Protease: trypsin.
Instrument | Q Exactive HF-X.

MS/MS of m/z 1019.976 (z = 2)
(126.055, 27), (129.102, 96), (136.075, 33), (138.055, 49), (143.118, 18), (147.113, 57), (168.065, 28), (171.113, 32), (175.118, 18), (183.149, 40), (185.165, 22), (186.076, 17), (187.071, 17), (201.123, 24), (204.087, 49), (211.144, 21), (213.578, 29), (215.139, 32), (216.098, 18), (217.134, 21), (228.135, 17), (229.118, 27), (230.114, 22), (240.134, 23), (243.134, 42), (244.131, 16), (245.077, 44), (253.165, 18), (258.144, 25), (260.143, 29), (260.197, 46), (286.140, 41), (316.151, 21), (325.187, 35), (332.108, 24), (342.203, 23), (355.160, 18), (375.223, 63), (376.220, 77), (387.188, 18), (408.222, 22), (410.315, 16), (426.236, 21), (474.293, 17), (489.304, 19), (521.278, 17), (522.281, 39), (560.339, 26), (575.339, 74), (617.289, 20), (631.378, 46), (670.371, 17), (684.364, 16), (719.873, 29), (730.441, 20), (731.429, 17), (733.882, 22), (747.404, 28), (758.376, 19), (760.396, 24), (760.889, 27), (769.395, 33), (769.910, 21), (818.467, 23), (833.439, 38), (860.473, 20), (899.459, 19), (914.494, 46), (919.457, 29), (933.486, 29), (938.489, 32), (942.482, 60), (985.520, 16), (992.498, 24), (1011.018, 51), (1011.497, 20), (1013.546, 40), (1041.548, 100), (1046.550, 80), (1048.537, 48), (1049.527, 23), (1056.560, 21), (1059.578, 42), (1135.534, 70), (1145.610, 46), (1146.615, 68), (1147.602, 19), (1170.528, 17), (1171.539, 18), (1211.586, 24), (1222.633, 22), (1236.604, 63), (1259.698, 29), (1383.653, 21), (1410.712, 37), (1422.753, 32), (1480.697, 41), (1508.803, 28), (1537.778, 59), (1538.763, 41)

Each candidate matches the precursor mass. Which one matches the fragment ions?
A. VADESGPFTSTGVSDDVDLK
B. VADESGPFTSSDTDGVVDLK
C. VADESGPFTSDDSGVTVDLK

VADESGPFTSDDSGVTVDLK, choice C. Tally of matched b and y ions: 10 for A, 10 for B and 14 for C.

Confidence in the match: 0.99
Identified fragments: {"129.102": "y1-H2O+", "143.118": "a2+", "147.113": "y1+", "171.113": "b2+", "258.144": "a3+", "260.197": "y2+", "286.140": "b3+", "375.223": "y3+", "474.293": "y4+", "575.339": "y5+", "731.429": "y7+", "818.467": "y8+", "933.486": "y9+", "1135.534": "y11+", "1236.604": "y12+", "1383.653": "y13+", "1480.697": "y14+"}